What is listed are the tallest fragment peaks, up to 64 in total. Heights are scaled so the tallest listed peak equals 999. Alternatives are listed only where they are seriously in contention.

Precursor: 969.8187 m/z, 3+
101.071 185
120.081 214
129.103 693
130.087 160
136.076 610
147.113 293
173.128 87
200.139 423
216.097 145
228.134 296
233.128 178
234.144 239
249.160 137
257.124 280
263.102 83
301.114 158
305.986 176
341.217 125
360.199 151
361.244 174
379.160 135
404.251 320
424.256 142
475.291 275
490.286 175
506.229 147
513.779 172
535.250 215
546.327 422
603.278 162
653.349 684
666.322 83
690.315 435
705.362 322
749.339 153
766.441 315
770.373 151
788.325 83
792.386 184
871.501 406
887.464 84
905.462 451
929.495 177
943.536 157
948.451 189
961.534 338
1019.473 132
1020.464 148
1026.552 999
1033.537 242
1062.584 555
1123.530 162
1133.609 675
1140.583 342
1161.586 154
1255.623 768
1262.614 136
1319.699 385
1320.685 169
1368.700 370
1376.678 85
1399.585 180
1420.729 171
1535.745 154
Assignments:
101.07 immonium Q
129.10 y(1)-H2O
130.09 y(1)-NH3
136.08 immonium Y
147.11 y(1)
200.14 b(2)
216.10 int(TN)
257.12 int(QQ)
361.24 y(3)
379.16 int(TNY)
490.29 y(4)
513.78 y(8)++
535.25 b(5)
653.35 y(5)
705.36 b(7)
770.37 b(14)++
792.39 b(8)
887.46 b(9)-H2O
905.46 b(9)
929.50 y(7)
1026.55 y(8)
1033.54 b(10)
1140.58 y(9)
1161.59 b(11)
1255.62 y(10)
1368.70 y(11)
1376.68 b(13)
Proposed peptide: AKGYDGISIQQTNYIDNPYIYETLK [99%]
Modifications: none
Calculated mass: 2906.4338 Da
Precursor mass error: +0.2 ppm
Explained intensity: 51%
Neutral mass: 2906.434 Da
Order not fixed by the main ion series: A1-K2, G3-D5, G6-I7, T12-N13, Y19-I20, T23-L24

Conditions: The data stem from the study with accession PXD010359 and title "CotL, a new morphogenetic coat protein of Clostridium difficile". The sample is from Clostridioides difficile 630. Sample conditions: strain: 630; material: spores; extract: total spore proteins, urea 8 M. The digest was prepared with trypsin. Measured on Q Exactive HF (HCD).